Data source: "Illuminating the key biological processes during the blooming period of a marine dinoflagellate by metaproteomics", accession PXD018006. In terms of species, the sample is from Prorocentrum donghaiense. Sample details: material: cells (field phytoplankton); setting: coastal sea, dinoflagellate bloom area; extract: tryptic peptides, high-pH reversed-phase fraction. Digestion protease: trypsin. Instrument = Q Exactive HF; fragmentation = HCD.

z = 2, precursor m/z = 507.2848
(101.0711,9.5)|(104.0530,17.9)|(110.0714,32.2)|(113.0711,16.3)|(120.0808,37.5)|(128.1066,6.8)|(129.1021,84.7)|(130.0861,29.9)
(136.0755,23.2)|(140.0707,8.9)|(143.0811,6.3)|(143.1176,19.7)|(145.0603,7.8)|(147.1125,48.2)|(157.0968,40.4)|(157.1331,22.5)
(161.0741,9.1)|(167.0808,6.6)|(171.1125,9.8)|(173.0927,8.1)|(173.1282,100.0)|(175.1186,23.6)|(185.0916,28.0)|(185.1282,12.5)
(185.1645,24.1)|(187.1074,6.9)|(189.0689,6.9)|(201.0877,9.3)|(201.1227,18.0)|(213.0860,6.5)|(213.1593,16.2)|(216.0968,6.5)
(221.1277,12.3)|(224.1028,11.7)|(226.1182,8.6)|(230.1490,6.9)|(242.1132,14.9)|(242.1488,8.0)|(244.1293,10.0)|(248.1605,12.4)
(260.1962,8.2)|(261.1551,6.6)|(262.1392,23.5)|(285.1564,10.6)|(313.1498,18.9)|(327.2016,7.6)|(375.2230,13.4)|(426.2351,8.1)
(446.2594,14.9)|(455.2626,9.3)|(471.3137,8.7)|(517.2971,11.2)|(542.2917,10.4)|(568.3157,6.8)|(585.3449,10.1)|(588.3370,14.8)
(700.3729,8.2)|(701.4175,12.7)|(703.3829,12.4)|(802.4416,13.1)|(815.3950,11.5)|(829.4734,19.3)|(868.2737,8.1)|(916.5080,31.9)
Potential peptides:
  PSGALAAAIDK, 99%
Modifications: none
Elemental formula: C44H76N12O15
Mass error: -0.3 ppm
Explained intensity: 44%
Bonds covered: 10 of 10
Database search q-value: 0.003
Order not fixed by the main ion series: none
Ion assignments: 147.1125 -> y1+ +K, 262.1392 -> y2+ +D, 375.2230 -> y3+ +I, 446.2594 -> y4+ +A, 517.2971 -> y5+ +A, 588.3370 -> y6+ +A, 701.4175 -> y7+ +L, 829.4734 -> y9+ +GA, 916.5080 -> y10+ +S, 185.0916 -> b2+ +PS, 242.1132 -> b3+ +G, 313.1498 -> b4+ +A, 426.2351 -> b5+ +L, 129.1021 -> y1-H2O+, 130.0861 -> y1-NH3+, 244.1293 -> y2-H2O+, 167.0808 -> b2-H2O+, 224.1028 -> b3-H2O+, 157.0968 -> a2+, 285.1564 -> a4+, 216.0968 -> internal SGA, 242.1488 -> internal GAL, 327.2016 -> internal ALAA